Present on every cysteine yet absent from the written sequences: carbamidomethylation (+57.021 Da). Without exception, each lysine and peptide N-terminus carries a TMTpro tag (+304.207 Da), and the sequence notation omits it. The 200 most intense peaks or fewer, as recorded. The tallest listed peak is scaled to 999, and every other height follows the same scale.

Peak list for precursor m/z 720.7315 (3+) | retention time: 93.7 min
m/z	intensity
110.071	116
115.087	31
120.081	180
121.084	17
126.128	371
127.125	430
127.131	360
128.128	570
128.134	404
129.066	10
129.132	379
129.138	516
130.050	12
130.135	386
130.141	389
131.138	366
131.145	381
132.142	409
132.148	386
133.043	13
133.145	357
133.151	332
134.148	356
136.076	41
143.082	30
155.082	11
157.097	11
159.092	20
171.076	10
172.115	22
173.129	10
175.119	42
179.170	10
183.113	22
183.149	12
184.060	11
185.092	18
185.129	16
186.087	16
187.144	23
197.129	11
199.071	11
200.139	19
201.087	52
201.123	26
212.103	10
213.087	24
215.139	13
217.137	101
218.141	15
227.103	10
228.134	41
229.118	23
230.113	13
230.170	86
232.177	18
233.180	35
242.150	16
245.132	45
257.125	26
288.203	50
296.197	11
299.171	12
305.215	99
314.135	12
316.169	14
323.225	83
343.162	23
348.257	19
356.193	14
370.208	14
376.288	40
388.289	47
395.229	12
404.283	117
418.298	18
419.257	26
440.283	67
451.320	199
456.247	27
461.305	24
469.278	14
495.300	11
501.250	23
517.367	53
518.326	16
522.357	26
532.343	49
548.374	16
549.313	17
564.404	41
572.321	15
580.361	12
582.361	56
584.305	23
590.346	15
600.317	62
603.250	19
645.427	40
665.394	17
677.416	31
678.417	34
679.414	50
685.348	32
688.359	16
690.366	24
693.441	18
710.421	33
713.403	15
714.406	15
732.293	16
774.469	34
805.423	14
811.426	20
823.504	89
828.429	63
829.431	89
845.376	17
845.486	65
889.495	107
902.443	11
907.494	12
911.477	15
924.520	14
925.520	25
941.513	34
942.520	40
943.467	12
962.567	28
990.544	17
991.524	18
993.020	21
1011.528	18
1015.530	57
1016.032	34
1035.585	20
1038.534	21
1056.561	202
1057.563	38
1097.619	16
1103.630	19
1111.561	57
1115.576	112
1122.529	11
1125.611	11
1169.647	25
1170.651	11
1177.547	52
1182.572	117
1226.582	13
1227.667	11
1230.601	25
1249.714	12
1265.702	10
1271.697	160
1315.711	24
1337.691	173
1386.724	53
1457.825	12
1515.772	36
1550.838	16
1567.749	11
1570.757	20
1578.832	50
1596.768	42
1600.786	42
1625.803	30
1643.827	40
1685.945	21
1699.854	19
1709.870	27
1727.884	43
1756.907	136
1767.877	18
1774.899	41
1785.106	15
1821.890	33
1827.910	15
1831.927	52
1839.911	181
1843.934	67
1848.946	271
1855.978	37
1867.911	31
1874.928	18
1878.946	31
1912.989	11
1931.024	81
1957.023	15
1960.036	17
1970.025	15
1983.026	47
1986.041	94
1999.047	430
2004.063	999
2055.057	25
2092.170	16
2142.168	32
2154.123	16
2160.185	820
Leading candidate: VLQEDTLPDLQMK and a sodium ion in place of a proton (+21.982 Da), position not fixed by the fragments - 90%
Protein: Basigin (Bsg, P26453)
Residues: 177-189
Taxon: Rattus norvegicus
Interpreted peaks: {"126.13": "tag reporter", "127.13": "tag reporter", "127.13": "tag reporter", "128.13": "tag reporter", "128.13": "tag reporter", "129.13": "tag reporter", "129.14": "tag reporter", "130.14": "tag reporter", "130.14": "tag reporter", "131.14": "tag reporter", "131.15": "tag reporter", "132.14": "tag reporter", "132.15": "tag reporter", "133.15": "tag reporter", "133.15": "tag reporter", "134.15": "tag reporter", "305.22": "tag ion", "376.29": "a1", "404.28": "b1", "451.32": "y1", "517.37": "b2", "582.36": "y2", "645.43": "b3", "685.35": "y9-NH3++", "710.42": "y3", "774.47": "b4", "823.50": "y4", "889.50": "b5", "990.54": "b6", "1103.63": "b7", "1271.70": "y8", "1337.69": "b9", "1386.72": "y9", "1515.77": "y10", "1550.84": "a11", "1578.83": "b11", "1625.80": "y11-H2O", "1643.83": "y11", "1709.87": "b12", "1756.91": "y12", "2160.19": "precursor"}

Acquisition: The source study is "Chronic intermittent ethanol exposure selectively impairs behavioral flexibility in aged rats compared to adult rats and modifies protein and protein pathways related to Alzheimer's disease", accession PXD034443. Sample origin: Rattus norvegicus. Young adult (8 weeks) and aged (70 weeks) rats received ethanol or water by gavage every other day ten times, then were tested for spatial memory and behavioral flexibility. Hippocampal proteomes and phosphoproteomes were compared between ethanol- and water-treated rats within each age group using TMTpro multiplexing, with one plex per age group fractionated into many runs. Sample conditions: material: hippocampus; time: young adult (8 weeks old at start); tmt mix: ethanol gavage and water gavage rats; fraction: 1. Protease for the digest: trypsin. MS/MS acquired on Q Exactive HF.